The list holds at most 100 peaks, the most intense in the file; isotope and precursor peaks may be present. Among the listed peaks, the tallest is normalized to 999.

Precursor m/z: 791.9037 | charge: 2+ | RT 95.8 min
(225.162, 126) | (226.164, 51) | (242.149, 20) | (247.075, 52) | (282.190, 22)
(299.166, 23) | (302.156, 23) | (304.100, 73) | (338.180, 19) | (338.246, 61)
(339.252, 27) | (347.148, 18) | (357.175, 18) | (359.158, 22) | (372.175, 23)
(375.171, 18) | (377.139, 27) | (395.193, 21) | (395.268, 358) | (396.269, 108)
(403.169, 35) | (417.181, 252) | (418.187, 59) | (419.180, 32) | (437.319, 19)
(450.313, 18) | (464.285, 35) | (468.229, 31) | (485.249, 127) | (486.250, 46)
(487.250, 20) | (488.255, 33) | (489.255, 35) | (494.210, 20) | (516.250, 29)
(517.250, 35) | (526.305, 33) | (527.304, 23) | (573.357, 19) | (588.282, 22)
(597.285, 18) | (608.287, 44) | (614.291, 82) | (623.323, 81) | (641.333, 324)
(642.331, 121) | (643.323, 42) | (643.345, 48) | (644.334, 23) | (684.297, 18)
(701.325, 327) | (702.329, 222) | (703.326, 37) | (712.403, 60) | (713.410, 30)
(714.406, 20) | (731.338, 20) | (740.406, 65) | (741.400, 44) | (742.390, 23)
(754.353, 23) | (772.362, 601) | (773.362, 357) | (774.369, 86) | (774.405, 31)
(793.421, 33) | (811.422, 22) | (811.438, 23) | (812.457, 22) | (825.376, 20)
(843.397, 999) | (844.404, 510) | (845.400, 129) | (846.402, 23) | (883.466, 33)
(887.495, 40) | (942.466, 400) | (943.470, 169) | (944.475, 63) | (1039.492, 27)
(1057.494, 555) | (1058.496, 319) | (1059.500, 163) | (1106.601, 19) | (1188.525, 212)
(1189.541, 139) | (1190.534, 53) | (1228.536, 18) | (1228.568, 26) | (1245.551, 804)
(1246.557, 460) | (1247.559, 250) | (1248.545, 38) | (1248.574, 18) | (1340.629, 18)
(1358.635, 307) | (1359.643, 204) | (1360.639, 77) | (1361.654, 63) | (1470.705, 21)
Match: (+26.02)-VVIGMDVAASEFYR
Conf.: 90%
Also possible: nothing close
Calculated monoisotopic mass: 1581.7861 Da
Precursor mass error: +4.3 ppm
Backbone bonds with an ion: 11 of 13
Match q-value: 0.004
Marked peaks: 225.162: b2+, 226.164: b2+ isotope, 242.149: internal VAA, 247.075: internal MD, 338.180: y2+, 338.246: b3+, 339.252: b3+ isotope, 357.175: internal DVAA, 359.158: internal AASE, 395.268: b4+, 396.269: b4+ isotope, 417.181: internal IGMD, 418.187: internal IGMD isotope, 468.229: y3-NH3+, 485.249: y3+, 486.250: y3+ isotope, 487.250: y3+ 2nd isotope, 526.305: b5+, 527.304: b5+ isotope, 614.291: y4+, 623.323: b6-H2O+, 641.333: b6+, 642.331: b6+ isotope, 684.297: y5-NH3+, 701.325: y5+, 702.329: y5+ isotope, 703.326: y5+ 2nd isotope, 712.403: a7+, 713.410: a7+ isotope, 740.406: b7+, 754.353: y6-H2O+, 772.362: y6+, 773.362: y6+ isotope, 774.369: y6+ 2nd isotope, 811.438: b8+, 825.376: y7-H2O+, 843.397: y7+, 844.404: y7+ isotope, 845.400: y7+ 2nd isotope, 846.402: y7+ 3rd isotope, 942.466: y8+, 943.470: y8+ isotope, 944.475: y8+ 2nd isotope, 1039.492: y9-H2O+, 1057.494: y9+, 1058.496: y9+ isotope, 1059.500: y9+ 2nd isotope, 1188.525: y10+, 1228.536: y11-NH3+, 1245.551: y11+, 1246.557: y11+ isotope, 1247.559: y11+ 2nd isotope, 1340.629: y12-H2O+, 1358.635: y12+, 1359.643: y12+ isotope, 1360.639: y12+ 2nd isotope, 1361.654: y12+ 3rd isotope

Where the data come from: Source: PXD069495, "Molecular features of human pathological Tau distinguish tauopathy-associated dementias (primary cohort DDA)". Taxonomy: Homo sapiens. The sample: material: cerebral cortex; clinical group: chronic traumatic encephalopathy; extract: sarkosyl-insoluble fraction. The digesting enzyme was trypsin. The instrument used was timsTOF Pro.